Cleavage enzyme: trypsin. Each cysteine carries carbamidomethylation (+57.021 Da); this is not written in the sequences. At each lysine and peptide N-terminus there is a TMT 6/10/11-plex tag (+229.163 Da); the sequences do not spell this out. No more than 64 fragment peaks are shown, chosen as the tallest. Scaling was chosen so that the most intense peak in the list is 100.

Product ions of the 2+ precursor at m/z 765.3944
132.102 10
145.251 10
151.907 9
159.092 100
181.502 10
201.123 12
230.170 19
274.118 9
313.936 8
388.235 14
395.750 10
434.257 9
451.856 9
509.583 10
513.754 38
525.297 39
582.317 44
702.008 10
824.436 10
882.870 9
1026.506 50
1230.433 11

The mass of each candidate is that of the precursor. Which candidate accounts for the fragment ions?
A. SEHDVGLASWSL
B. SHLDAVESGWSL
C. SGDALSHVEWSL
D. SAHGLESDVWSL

D fits best.

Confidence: firm, 99%
Marked peaks:
mz,ion
132.102,y1
388.235,b2
525.297,b3
582.317,b4
824.436,b6
1026.506,b8
513.754,b8^2
201.123,y2-18
274.118,int(WS)
159.092,imm(W)
230.170,cleaved tag